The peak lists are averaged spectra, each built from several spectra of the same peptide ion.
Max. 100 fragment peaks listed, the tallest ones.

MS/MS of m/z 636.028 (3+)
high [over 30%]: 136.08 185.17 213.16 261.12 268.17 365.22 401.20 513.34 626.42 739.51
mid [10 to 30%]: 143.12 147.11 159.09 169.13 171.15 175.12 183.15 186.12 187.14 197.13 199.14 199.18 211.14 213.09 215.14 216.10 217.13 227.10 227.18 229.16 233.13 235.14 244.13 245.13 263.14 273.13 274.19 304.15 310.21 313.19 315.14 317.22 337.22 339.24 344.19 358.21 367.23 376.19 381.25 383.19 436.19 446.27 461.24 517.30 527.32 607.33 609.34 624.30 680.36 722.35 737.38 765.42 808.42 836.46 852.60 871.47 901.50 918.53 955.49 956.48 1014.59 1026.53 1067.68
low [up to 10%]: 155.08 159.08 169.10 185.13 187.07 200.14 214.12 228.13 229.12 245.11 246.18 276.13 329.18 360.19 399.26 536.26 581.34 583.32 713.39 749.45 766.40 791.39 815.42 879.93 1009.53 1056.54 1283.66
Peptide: LVVTPLGSLAFQYAEGIK
Chance of being right: 99%
Molecular formula: C90H144N20O25 | Intensity explained: 19% | Bonds covered: 10 of 17 | From protein: Common pilus major fimbrillin subunit EcpA (ecpA, P0AAA3) | Position in protein: 45-62 | Organism: Escherichia coli | Stretches of unproven order: L1-V2, V3-L6, G7-L9, G16-I17
Assigned peaks: 136.08 is Y immonium | 147.11 is y1 | 185.17 is a2 | 213.16 is b2 | 317.22 is y3 | 446.27 is y4 | 517.30 is y5 | 680.36 is y6 | 749.45 is b8-H2O | 791.39 is y7-NH3 | 808.42 is y7 | 955.49 is y8 | 956.48 is y8+i | 1026.53 is y9 | 1283.66 is y12

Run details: The sample under study is from Escherichia coli. Dissociation method: HCD.